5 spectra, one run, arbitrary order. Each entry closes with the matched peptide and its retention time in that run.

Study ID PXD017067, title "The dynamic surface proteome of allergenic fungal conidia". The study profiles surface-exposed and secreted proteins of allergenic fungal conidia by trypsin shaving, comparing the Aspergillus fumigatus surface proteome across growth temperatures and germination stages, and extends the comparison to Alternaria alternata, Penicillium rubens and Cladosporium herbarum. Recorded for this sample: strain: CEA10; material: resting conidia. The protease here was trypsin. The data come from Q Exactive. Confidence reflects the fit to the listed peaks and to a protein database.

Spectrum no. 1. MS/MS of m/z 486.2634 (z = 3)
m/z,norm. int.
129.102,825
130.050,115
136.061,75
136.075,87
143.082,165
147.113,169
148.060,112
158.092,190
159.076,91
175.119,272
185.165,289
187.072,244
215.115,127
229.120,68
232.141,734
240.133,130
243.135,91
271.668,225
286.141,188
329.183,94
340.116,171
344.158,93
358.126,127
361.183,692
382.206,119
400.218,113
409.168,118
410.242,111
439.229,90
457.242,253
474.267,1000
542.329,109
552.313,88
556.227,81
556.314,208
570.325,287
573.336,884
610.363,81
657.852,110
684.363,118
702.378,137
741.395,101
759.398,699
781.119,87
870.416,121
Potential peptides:
1) AAKEGLQGEVIEGR (firm, 99%)
Assigned peaks: 143.08 (b2), 158.09 (y1-NH3), 159.08 (int EG-CO), 175.12 (y1), 187.07 (int EG), 215.12 (y2-NH3), 229.12 (int EV), 232.14 (y2), 243.14 (int IE), 286.14 (int GEV), 329.18 (int AKE), 344.16 (y3-NH3), 361.18 (y3), 382.21 (b4-H2O), 400.22 (b4), 439.23 (b5-H2O), 457.24 (b5), 474.27 (y4), 542.33 (a6), 552.31 (b6-H2O), 556.31 (y5-NH3), 570.33 (b6), 573.34 (y5), 657.85 (y12(2+)), 684.36 (y6-H2O), 702.38 (y6), 741.40 (y7-H2O), 759.40 (y7)
RT (min): 74.3

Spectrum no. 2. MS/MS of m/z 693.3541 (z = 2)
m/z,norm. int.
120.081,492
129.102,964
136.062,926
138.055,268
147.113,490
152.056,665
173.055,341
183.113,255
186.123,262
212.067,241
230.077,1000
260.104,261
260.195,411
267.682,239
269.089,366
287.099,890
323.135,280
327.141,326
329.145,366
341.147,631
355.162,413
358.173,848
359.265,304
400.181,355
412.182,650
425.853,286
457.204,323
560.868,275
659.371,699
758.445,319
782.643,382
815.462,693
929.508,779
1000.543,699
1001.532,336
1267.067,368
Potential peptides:
1) GN[+0.9840]NVANGVANDVLK (good, 95%)
Assigned peaks: 129.10 (y1-H2O), 147.11 (y1), 173.06 (b2), 260.20 (y2), 269.09 (b3-H2O), 287.10 (b3), 329.15 (int N[+0.9840]NV), 359.27 (y3), 400.18 (int N[+0.9840]NVA), 457.20 (b5), 659.37 (y6), 758.45 (y7), 815.46 (y8), 929.51 (y9), 1000.54 (y10)
RT (min): 84.9

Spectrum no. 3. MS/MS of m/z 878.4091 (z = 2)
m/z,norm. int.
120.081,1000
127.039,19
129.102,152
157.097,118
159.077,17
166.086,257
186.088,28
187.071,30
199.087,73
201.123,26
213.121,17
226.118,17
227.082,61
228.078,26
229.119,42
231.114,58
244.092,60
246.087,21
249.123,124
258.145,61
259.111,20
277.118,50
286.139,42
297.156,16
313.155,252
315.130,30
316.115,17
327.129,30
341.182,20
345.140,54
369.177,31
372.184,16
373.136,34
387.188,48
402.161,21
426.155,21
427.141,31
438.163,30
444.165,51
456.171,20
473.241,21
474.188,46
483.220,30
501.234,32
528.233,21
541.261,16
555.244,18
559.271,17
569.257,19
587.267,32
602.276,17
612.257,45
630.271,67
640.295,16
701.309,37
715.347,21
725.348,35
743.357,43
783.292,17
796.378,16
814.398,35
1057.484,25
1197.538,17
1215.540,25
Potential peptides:
1) GVTGGEEIANETGVEFF (firm, 99%)
Assigned peaks: 120.08 (Imm-F), 129.10 (a2), 157.10 (b2), 159.08 (int TG), 166.09 (y1), 186.09 (int AN), 187.07 (int GE), 201.12 (int VT), 229.12 (int VE), 244.09 (int NE), 249.12 (int EF-CO), 258.15 (b3), 277.12 (int EF), 286.14 (int GVE), 297.16 (b4-H2O), 313.16 (y2), 315.13 (int ANE), 316.12 (int GEE), 327.13 (int NET-H2O), 345.14 (int NET), 372.18 (b5), 373.14 (int GGEE), 387.19 (int ETGV), 402.16 (int NETG), 483.22 (b6-H2O), 501.23 (b6), 541.26 (y4), 602.28 (a7), 612.26 (b7-H2O), 630.27 (b7), 725.35 (b8-H2O), 743.36 (b8), 796.38 (b9-H2O), 814.40 (b9), 1057.48 (b11), 1197.54 (b13-H2O), 1215.54 (b13)
RT (min): 105.7

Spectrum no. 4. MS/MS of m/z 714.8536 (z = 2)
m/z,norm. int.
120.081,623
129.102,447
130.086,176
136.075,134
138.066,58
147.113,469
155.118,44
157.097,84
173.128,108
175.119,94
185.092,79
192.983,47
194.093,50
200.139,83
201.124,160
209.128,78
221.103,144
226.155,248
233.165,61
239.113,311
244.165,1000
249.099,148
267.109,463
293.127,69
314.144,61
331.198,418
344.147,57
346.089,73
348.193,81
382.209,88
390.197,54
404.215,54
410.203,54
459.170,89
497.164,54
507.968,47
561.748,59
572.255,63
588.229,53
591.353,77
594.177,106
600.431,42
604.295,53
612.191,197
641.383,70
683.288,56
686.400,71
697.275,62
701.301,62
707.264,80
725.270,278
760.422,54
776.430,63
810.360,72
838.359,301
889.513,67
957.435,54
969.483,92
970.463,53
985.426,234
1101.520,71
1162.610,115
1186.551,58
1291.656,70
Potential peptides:
1) HEDDDLLFLSPK (firm, 99%)
Assigned peaks: 120.08 (Imm-F), 129.10 (y1-H2O), 130.09 (y1-NH3), 147.11 (y1), 157.10 (int SP-CO), 173.13 (int LS-CO), 185.09 (int SP), 201.12 (int LS), 226.16 (y2-H2O), 239.11 (a2), 244.17 (y2), 249.10 (b2-H2O), 267.11 (b2), 331.20 (y3), 344.15 (int DDL), 346.09 (int DDD), 348.19 (int FLS), 459.17 (int DDDL), 497.16 (b4), 591.35 (y5), 594.18 (b5-H2O), 612.19 (b5), 697.28 (a6), 707.26 (b6-H2O), 725.27 (b6), 810.36 (a7), 838.36 (b7), 957.44 (a8), 985.43 (b8), 1162.61 (y10), 1291.66 (y11)
RT (min): 103.8

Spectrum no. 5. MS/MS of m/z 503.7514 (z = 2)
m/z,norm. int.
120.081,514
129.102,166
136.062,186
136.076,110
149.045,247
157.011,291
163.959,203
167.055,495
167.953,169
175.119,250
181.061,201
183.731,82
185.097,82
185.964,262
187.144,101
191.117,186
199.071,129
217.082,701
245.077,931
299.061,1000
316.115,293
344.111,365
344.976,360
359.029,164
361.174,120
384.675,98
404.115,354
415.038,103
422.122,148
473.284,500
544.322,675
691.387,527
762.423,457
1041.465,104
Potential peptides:
1) DEAFAGAGLR (firm, 99%)
Assigned peaks: 120.08 (Imm-F), 175.12 (y1), 217.08 (a2), 245.08 (b2), 316.12 (b3), 473.28 (y5), 544.32 (y6), 691.39 (y7), 762.42 (y8)
RT (min): 80.6